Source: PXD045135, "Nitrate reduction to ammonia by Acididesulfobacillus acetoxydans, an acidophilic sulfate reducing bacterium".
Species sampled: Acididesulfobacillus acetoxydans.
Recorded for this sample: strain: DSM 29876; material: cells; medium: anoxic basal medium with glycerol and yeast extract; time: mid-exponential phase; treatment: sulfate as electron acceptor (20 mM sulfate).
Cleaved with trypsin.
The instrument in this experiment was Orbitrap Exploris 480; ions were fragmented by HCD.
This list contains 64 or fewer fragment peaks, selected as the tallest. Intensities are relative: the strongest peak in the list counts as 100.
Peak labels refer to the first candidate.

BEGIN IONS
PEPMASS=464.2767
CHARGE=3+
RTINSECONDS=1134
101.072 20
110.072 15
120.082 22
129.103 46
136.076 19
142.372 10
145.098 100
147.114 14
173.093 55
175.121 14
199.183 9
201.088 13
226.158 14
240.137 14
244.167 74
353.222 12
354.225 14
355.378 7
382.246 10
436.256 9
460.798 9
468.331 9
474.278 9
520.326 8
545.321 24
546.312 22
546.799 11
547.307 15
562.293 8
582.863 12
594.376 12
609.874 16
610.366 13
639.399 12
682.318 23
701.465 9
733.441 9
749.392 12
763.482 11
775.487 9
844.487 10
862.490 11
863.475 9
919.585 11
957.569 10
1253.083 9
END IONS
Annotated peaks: 147.114 = y1; 244.167 = y2; 763.482 = y7; 382.246 = y7 2+; 919.585 = y9; 609.874 = y12 2+; 173.093 = b2; 129.103 = y1-H2O; 226.158 = y2-H2O; 145.098 = a2; 110.072 = H immonium
Best hit: TAEAVGVHGVIIPK, probability 90%
Molecular formula: C63H107N17O18
Mass error: +7.4 ppm
Intensity explained: 45%
Bonds covered: 5 of 13
Observed mass: 1389.808 Da
Stretches of unproven order: T1-A2, E3-V5, G6-V7, H8-I12